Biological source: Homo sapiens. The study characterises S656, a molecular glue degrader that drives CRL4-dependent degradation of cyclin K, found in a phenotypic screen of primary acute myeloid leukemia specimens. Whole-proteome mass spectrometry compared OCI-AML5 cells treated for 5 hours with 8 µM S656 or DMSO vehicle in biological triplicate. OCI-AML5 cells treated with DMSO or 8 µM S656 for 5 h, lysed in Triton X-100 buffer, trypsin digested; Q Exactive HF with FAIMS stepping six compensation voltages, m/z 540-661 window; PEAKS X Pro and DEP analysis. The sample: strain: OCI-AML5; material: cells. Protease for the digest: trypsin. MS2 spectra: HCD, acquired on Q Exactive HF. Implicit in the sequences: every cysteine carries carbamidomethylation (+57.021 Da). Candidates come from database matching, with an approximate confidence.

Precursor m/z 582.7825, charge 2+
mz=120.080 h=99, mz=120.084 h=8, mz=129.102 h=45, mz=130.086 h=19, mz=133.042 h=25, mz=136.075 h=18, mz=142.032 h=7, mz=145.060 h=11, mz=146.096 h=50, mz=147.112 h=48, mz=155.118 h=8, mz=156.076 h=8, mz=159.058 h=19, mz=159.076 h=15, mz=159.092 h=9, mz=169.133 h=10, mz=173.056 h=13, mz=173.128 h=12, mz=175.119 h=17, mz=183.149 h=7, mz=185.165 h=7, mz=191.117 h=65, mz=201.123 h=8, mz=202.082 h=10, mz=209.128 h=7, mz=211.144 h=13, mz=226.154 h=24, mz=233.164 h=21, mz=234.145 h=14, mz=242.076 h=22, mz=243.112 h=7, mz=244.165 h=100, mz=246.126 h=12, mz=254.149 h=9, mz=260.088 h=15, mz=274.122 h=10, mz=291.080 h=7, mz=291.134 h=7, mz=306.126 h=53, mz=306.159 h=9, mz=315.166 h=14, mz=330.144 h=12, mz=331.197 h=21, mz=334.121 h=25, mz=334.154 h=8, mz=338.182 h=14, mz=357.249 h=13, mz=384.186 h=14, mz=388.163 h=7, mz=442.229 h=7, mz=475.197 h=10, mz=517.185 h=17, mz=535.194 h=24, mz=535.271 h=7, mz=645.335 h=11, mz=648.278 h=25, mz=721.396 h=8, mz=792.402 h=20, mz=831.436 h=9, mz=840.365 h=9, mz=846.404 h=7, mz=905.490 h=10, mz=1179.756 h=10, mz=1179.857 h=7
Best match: [Delta:H(2)C(2)]-FCSNLCLPK (0.90)
Modifications: an acetaldehyde adduct on the N-terminus
Calculated monoisotopic mass: 1163.5467 Da
Mass error: +3.2 ppm
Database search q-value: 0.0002
Protein match: Transcription initiation factor IIB (GTF2B, Q00403)
Protein positions: 218-226
Taxon: Homo sapiens
Precursor neutral mass: 1163.550 Da
Order taken from the database: F1-C2, S3-N4
Peak labels: imm(F) at 120.080, y1-H2O at 129.102, y1-NH3 at 130.086, imm(C(cam)) at 133.042, a1 at 146.096, y1 at 147.112, internal-LP-CO at 183.149, internal-SN at 202.082, internal-LP at 211.144, y2-H2O at 226.154, y2 at 244.165, internal-LC-CO at 246.126, internal-LC at 274.122, a2 at 306.126, internal-SNL at 315.166, b2 at 334.121, y3 at 357.249, internal-NLC at 388.163, internal-CSNL at 475.197, b4-H2O at 517.185, b4 at 535.194, b5 at 648.278, y7 at 831.436
Probably mixed in: DGSLFWQSPK, charge 2, m/z 582.79; its peaks: b2 at 173.056, b3 at 260.088, y3 at 331.197, y5 at 645.335, y6 at 792.402, y7 at 905.490